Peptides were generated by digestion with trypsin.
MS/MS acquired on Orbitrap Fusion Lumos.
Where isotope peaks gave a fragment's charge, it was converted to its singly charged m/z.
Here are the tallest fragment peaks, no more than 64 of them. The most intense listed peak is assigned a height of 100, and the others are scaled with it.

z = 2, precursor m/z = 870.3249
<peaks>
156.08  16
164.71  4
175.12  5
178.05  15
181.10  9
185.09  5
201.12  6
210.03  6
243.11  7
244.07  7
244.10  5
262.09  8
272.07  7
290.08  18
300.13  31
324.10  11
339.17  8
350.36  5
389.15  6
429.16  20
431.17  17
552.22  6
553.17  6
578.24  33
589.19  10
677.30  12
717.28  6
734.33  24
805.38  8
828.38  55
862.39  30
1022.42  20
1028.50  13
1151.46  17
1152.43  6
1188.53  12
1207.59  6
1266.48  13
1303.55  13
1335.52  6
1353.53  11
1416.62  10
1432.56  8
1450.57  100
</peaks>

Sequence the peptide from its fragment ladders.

The neutral mass is 1738.635 Da for the 2+ precursor at m/z 870.3249.

From the C-terminus, the y series, with water plus one proton (19.018) as its origin:
y1 156.08: +137.06 = H
y2 243.11: +87.03 = S
y3 300.13: +57.02 = G
y4 431.17: +131.04 = M
y5 578.24: +147.07 = F
y6 677.30: +99.06 = V
y7 734.33: +57.03 = G
y? 862.39: +128.06 = a gap (could be Q, or A + G, in either order)
y? 1022.42: +160.03 = C(+57.02)
y? 1151.46: +129.04 = E
y? 1266.48: +115.02 = D
y? 1353.53: +87.05 = S
y? 1450.57: +97.04 = P
Going from the last y ion to the whole peptide (MH+): 289.07 = a gap (could be C(+57.02) + E, in either order)

b series | from N-terminus | start H+ (1.007):
b2 290.08: +289.07 = a gap (could be C(+57.02) + E, in either order)
b? 589.19: +299.11 = an open gap

Together the steps give <gap 289.07>PSDEC(cam)<gap 128.06>GVFMGSH, with each open stretch written as its mass.

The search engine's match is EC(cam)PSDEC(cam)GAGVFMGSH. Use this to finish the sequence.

289.07: EC(cam), 289.073 by calculation
128.06: GA, 128.059 by calculation
Whole peptide: calculated 1738.639 Da, measured 1738.635.

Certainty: 99%
Ions assigned: 156.08: y1 | 185.09: internal PS | 243.11: y2 | 262.09: a2 | 272.07: b2-18 | 290.08: b2 | 300.13: y3 | 429.16: internal PSDE | 431.17: y4 | 578.24: y5 | 589.19: b5 | 677.30: y6 | 734.33: y7 | 862.39: y9 | 1022.42: y10 | 1151.46: y11 | 1266.48: y12 | 1335.52: y13-18 | 1353.53: y13 | 1432.56: y14-18 | 1450.57: y14